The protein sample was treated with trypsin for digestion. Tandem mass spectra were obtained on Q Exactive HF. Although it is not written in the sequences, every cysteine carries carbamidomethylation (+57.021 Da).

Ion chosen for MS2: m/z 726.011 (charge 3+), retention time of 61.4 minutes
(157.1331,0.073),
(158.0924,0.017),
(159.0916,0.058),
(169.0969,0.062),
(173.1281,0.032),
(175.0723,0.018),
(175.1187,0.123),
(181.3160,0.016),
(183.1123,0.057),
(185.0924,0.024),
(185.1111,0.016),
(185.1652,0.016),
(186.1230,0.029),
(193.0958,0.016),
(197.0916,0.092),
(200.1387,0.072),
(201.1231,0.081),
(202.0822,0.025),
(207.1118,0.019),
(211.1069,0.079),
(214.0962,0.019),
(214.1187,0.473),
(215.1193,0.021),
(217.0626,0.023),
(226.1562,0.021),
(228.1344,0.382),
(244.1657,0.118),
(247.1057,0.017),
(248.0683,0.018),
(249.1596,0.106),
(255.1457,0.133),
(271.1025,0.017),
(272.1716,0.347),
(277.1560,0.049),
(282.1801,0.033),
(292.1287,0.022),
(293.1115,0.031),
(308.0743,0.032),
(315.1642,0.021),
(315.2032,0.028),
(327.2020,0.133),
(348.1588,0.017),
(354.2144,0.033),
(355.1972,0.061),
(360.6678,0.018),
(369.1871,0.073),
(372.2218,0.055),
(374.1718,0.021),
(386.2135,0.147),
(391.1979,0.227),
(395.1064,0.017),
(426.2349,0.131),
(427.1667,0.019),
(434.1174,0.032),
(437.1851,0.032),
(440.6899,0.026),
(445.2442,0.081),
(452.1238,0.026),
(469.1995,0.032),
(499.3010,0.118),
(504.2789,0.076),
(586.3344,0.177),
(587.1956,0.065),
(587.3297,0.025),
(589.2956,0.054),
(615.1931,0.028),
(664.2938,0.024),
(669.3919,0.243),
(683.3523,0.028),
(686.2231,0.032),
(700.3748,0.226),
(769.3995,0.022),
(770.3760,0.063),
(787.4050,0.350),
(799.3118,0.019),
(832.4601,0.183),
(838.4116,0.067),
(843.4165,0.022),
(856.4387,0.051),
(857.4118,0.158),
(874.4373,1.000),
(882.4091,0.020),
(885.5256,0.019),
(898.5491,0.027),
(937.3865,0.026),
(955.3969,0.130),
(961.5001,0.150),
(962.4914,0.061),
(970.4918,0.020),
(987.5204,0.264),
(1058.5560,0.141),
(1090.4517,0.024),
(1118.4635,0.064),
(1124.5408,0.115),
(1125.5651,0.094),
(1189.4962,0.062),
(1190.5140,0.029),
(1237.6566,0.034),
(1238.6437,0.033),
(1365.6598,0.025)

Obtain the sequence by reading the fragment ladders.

The precursor appears at m/z 726.011 with charge 3+; its neutral mass is 2175.011 Da.

y ladder, read from the C-terminal end, beginning with water plus a proton (19.018):
y1 175.1187: +156.1009 = R
y2 272.1716: +97.0529 = P
y3 386.2135: +114.0419 = N
y4 499.3010: +113.0875 = L/I
y5 586.3344: +87.0334 = S
y6 700.3748: +114.0404 = N
y7 787.4050: +87.0302 = S
y8 874.4373: +87.0323 = S
y9 987.5204: +113.0831 = L/I
y10 1058.5560: +71.0356 = A
y 1365.6598: +307.1038 = a gap that could be C(+57.02) + F
Last y -> MH+ (whole peptide): 810.36 = an open gap

b ions: N-terminus first, starting mass one proton (1.007):
b2 228.1344: +227.1271 = a gap that could be A + R, or L/I + N, or Q + V
b3 391.1979: +163.0635 = Y
b4 504.2789: +113.0810 = L/I
b 955.3969: +451.1180 = an open gap
b 1118.4635: +163.0666 = Y
b 1189.4962: +71.0327 = A

Given the precursor mass, the b ion at 504.2789 and the y ion at 1365.6598 break bonds that are 307.09 apart: a gap that could be C(+57.02) + F
Given the precursor mass, the b ion at 955.3969 and the y ion at 1365.6598 break bonds that are 144.03 apart: an open gap

The steps fix [227.1271]YL[307.09][144.03]YALSSNSLNPR, where a mass stands for residues that they leave open. L stands for leucine or isoleucine, which have the same mass.

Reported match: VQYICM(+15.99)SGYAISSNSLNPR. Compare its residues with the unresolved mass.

227.1271 = VQ (calculated 227.127)
307.09 = C(+57.02)M(+15.99) (calculated 307.066)
144.03 = SG (calculated 144.053)
Total: 2175.009 Da calculated, 2175.011 Da from the precursor.

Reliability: 0.99
Fragment annotation: 874.4373 is y(8), 228.1344 is b(2), 787.4050 is y(7), 272.1716 is y(2), 987.5204 is y(9), 391.1979 is b(3), 700.3748 is y(6), 586.3344 is y(5), 857.4118 is y(8)-NH3, 386.2135 is y(3), 1058.5560 is y(10), 255.1457 is y(2)-NH3, 955.3969 is b(8), 175.1187 is y(1), 499.3010 is y(4), 249.1596 is int YI-CO, 201.1231 is int IS, 211.1069 is b(2)-NH3, 504.2789 is b(4), 369.1871 is y(3)-NH3, 200.1387 is a(2), 1118.4635 is b(9), 770.3760 is y(7)-NH3, 1189.4962 is b(10), 183.1123 is int IS-H2O, 277.1560 is int YI, 173.1281 is int IS-CO, 308.0743 is int CM(+15.99), 437.1851 is int YIC, 937.3865 is b(8)-H2O, 452.1238 is int CM(+15.99)SG, 202.0822 is int SN, 1365.6598 is y(13), 769.3995 is y(7)-H2O, 292.1287 is int QY, 315.1642 is int NSL, 374.1718 is b(3)-NH3, 970.4918 is y(9)-NH3, 175.0723 is int SS, 395.1064 is int CM(+15.99)S, 158.0924 is y(1)-NH3